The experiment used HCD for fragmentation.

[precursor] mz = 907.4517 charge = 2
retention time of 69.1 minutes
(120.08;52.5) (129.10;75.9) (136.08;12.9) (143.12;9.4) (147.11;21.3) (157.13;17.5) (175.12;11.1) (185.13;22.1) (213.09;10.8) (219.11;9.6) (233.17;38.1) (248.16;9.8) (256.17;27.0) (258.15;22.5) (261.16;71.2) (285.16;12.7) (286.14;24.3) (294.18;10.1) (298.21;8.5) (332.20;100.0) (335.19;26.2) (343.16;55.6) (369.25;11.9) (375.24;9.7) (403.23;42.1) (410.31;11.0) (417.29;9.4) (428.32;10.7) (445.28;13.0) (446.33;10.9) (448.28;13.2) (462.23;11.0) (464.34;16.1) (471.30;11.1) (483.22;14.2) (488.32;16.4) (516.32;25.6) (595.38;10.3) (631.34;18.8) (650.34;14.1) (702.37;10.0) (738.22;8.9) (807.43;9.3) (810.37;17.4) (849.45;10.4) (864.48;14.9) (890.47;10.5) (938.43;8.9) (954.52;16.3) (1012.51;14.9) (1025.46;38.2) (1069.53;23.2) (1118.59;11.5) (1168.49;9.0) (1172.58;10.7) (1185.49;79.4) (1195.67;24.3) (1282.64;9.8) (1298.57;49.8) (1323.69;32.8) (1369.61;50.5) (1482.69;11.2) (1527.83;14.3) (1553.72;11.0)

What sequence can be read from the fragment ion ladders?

Precursor: m/z 907.4517; charge: 2+; neutral mass: 1812.889 Da.

y ions read from the C-terminal end; the starting point is water plus a proton (19.018):
y1 147.11: +128.09 = K
y2 248.16: +101.05 = T
y3 335.19: +87.03 = S
y4 448.28: +113.09 = L/I
y6 650.34: +202.06 = a gap, perhaps A + M, or D + S
y7 810.37: +160.03 = C(+57.02)
y8 938.43: +128.06 = Q
y9 1025.46: +87.03 = S
y10 1185.49: +160.03 = C(+57.02)
y11 1298.57: +113.08 = L/I
y12 1369.61: +71.04 = A
y13 1482.69: +113.08 = L/I
y14 1553.72: +71.03 = A
Last y -> MH+ (whole peptide): 260.18 = a stretch that the mass alone does not identify

b series | from N-terminus | start H+ (1.007):
b2 261.16: +260.15 = a gap, perhaps F + L/I
b3 332.20: +71.04 = A
b4 445.28: +113.08 = L/I
b5 516.32: +71.04 = A

Putting the steps together: [260.15]ALALC[Carbamidomethyl]SQC[Carbamidomethyl][202.06]LSTK. This is not a full sequence. Mass does not tell L from I, so L stands for either.

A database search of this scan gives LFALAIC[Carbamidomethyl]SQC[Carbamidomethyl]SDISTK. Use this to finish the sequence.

260.15 Da is LF, whose residues add up to 260.152.
202.06 Da is SD, whose residues add up to 202.059.
Calculated mass 1812.875 Da; observed 1812.889 Da.

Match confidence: 90%
Explained peaks:
- imm(F), 120.08
- y1-H2O, 129.10
- y1, 147.11
- internal-AL-CO, 157.13
- internal-AL, 185.13
- internal-FA, 219.11
- a2, 233.17
- y2, 248.16
- internal-ALA, 256.17
- b2, 261.16
- internal-LAI, 298.21
- b3, 332.20
- y3, 335.19
- internal-ALAI, 369.25
- internal-FALA, 403.23
- a4, 417.29
- b4, 445.28
- y4, 448.28
- a5, 488.32
- b5, 516.32
- y6, 650.34
- y7, 810.37
- y8, 938.43
- y9, 1025.46
- y10, 1185.49
- y11, 1298.57
- y12, 1369.61
- y13, 1482.69
- y14, 1553.72